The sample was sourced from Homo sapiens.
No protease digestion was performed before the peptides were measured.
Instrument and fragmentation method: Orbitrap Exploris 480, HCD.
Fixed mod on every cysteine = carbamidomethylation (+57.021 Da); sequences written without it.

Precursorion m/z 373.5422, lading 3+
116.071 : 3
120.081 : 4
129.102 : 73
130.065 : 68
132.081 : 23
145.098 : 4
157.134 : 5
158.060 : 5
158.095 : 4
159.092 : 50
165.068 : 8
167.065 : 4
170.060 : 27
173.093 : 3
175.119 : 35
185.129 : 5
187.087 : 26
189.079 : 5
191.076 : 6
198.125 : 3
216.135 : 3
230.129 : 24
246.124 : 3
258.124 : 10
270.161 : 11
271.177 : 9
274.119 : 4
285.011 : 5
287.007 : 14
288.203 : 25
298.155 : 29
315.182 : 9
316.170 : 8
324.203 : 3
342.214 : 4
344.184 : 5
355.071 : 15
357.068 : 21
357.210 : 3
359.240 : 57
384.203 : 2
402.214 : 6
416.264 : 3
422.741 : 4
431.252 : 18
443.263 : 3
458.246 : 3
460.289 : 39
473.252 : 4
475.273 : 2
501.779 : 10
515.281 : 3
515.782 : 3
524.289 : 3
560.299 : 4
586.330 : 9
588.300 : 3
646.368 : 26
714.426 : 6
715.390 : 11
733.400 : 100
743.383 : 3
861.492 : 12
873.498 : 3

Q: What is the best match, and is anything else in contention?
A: AWKSWTALR
How sure: 0.99

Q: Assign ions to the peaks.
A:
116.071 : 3 ?
120.081 : 4 ?
129.102 : 73 ?
130.065 : 68 ?
132.081 : 23 ?
145.098 : 4 int(TA-CO)
157.134 : 5 int(AL-CO)
158.060 : 5 ?
158.095 : 4 y1-NH3
159.092 : 50 imm W
165.068 : 8 ?
167.065 : 4 ?
170.060 : 27 ?
173.093 : 3 int(TA)
175.119 : 35 y1
185.129 : 5 int(AL)
187.087 : 26 ?
189.079 : 5 ?
191.076 : 6 ?
198.125 : 3 int(KS-H2O)
216.135 : 3 int(KS)
230.129 : 24 a2
246.124 : 3 int(SW-CO)
258.124 : 10 b2
270.161 : 11 ?
271.177 : 9 y2-NH3
274.119 : 4 int(SW)
285.011 : 5 ?
287.007 : 14 ?
288.203 : 25 y2
298.155 : 29 ?
315.182 : 9 int(WK)
316.170 : 8 ?
324.203 : 3 ?
342.214 : 4 y3-NH3
344.184 : 5 ?
355.071 : 15 ?
357.068 : 21 ?
357.210 : 3 ?
359.240 : 57 y3
384.203 : 2 int(WKS-H2O)
402.214 : 6 int(WKS)
416.264 : 3 ?
422.741 : 4 y7-NH3++
431.252 : 18 y7++
443.263 : 3 y4-NH3
458.246 : 3 ?
460.289 : 39 y4
473.252 : 4 b4
475.273 : 2 ?
501.779 : 10 ?
515.281 : 3 y8-H2O++
515.782 : 3 y8-NH3++
524.289 : 3 y8++
560.299 : 4 ?
586.330 : 9 ?
588.300 : 3 ?
646.368 : 26 y5
714.426 : 6 ?
715.390 : 11 y6-H2O
733.400 : 100 y6
743.383 : 3 ?
861.492 : 12 y7
873.498 : 3 ?

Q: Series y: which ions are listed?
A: y1, y2, y3, y4, y5, y6, y7 and y8.

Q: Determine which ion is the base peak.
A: m/z 733.400: y6, the last 6 residues (SWTALR), charge 1+.